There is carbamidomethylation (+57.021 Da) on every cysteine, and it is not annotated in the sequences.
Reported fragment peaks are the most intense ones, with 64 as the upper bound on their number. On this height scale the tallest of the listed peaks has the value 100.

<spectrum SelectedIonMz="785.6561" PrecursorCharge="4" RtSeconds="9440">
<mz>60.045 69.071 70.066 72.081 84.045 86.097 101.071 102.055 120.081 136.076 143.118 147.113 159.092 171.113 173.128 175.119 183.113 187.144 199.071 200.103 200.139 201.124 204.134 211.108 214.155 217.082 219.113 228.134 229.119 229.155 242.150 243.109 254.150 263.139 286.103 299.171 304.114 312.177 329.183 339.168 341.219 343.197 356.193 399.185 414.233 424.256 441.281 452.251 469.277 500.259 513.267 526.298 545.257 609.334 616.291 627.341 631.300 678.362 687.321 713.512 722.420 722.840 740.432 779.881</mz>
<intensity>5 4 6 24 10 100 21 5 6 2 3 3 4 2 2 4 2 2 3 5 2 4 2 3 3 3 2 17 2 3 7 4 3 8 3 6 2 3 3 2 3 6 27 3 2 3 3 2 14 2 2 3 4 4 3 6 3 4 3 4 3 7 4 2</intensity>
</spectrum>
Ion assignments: imm(S) (60.045), imm(V) (72.081), imm(E-H2O) (84.045), imm(L/I) (86.097), imm(Q) (101.071), imm(E) (102.055), internal-IG-CO (143.118), imm(W) (159.092), internal-IG (171.113), internal-IS-CO (173.128), y1 (175.119), internal-IS-H2O (183.113), internal-SE-H2O (199.071), internal-QA (200.103), a2 (200.139), internal-IS (201.124), y5+++ (211.108), internal-QI-CO (214.155), internal-SE (217.082), b2 (228.134), internal-QI (242.150), internal-NQ (243.109), internal-SES-H2O (286.103), internal-QIG (299.171), internal-SES (304.114), y2 (312.177), internal-SIQ (329.183), b3-NH3 (339.168), internal-VQL (341.219), b3 (356.193), a4 (441.281), b4-NH3 (452.251), b4 (469.277), y4 (500.259), b5 (526.298), b6-H2O (609.334), b6 (627.341), y5 (631.300), y12++ (687.321), b7-H2O (722.420), y13++ (722.840), b7 (740.432)
Assignment: INQIGTISESIQAVQLAQSNGWGIMTSHR
Probability correct: 90%
PTMs: none; Chemical formula: C134H219N41O44S; Precursor mass error: +2.3 ppm; Intensity explained: 82%; Bond coverage: 12 of 28; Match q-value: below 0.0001; Protein: phosphopyruvate hydratase (CNAG_03072, J9VGV0); Neutral mass: 3138.595 Da; Order not shown by the fragments: I1-N2, S8-L16, Q18-I24, T26-S27

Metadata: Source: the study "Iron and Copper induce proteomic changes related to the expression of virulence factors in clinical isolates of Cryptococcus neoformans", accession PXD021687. Sample organism: Cryptococcus neoformans VNI. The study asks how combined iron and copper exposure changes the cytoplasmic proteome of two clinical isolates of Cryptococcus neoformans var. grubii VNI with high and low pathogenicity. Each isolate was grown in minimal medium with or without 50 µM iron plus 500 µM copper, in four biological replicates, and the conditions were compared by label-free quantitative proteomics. Sample conditions: strain: clinical isolate 2807 (VNI); material: cytoplasmic protein extract of yeast cells; medium: minimal medium. The proteins underwent trypsin digestion. The instrument used was Q Exactive HF.